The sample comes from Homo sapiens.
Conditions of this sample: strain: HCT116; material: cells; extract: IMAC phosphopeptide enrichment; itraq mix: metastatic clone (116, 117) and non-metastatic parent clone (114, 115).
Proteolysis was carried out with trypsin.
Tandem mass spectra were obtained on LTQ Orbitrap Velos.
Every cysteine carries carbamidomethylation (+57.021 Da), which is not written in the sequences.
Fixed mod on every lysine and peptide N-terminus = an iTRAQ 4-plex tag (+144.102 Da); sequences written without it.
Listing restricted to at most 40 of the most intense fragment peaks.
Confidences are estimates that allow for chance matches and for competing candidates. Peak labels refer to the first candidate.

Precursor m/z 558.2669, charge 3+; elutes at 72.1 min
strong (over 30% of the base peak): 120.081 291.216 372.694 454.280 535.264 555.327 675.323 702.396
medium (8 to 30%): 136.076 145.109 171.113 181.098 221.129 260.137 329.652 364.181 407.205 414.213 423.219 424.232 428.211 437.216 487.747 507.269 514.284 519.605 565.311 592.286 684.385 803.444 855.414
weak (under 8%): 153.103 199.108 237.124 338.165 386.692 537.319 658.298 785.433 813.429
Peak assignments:
- 291.216: y1
- 454.280: y2
- 555.327: y3
- 702.396: y4
- 803.444: y5
- 260.137: b1
- 407.205: b2
- 535.264: b3
- 592.286: b4
- 537.319: y3-H2O
- 684.385: y4-H2O
- 785.433: y5-H2O
- 675.323: b5-H3PO4
- 507.269: a3
- 171.113: internal-PT-CO
- 181.098: internal-PT-H2O
- 199.108: internal-PT
- 120.081: immonium F
- 136.076: immonium Y
- 145.109: whole tag
Proposed peptides:
- DFQGT(+79.97)PTFTYK [high, 99%]
Mods: phosphorylation on T5 | Formula: C69[13C]6H110N15[15N]2O24P | Monoisotopic mass: 1671.7789 Da | Bonds covered: 9 of 10 | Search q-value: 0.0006 | Source protein: Syntaxin-binding protein 2 (STXBP2, Q15833) | Location: 90-100 | Species: Homo sapiens | Neutral mass: 1671.779 Da | Residues whose order the peaks leave open: T5-P6